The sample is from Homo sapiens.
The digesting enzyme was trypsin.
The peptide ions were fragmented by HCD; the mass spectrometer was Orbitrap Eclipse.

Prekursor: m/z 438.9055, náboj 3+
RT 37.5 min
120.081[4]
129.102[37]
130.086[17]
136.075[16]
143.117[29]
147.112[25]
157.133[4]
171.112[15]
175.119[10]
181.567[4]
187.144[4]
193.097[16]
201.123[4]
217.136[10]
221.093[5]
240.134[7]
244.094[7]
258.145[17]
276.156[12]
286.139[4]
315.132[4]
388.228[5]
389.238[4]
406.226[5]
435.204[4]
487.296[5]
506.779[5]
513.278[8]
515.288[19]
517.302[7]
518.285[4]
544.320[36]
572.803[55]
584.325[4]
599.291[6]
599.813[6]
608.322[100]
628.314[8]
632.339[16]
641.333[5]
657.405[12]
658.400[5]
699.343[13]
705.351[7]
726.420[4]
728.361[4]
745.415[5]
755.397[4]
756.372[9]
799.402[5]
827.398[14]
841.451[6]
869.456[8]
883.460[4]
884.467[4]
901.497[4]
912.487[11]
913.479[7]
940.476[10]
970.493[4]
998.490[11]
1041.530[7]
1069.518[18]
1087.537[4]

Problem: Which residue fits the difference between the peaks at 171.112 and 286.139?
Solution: The gap equals 115.027 and corresponds to aspartate (D), which has a residue mass of 115.027.

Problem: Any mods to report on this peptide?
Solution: Negative.

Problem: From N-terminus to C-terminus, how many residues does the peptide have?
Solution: A total of 11 residues.

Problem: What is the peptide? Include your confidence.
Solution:
1. VADQLRDQLEK, 99%

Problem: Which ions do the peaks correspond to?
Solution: 608.322 (y10 2+) | 572.803 (y9 2+) | 129.102 (y1-H2O) | 143.117 (a2) | 147.112 (y1) | 515.288 (y8 2+) | 130.086 (y1-NH3) | 258.145 (a3) | 171.112 (b2) | 276.156 (y2) | 513.278 (int DQLR) | 244.094 (int DQ) | 517.302 (y4) | 599.813 (y10-NH3 2+) | 506.779 (y8-NH3 2+) | 315.132 (int ADQ) | 286.139 (b3) | 901.497 (y7) | 884.467 (y7-NH3) | 389.238 (y3)

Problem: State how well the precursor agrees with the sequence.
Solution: theoretical_mz=438.9053; error=+0.6 ppm.

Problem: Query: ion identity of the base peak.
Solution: The peak at m/z 608.322 comes from y10 2+, that is, the last 10 residues (ADQLRDQLEK), charge 2+.

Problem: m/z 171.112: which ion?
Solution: m/z 171.112 is b2: the first 2 residues (VA), charge 1+.

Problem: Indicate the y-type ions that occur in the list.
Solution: y1, y2, y3, y4, y7, y8, y9 and y10.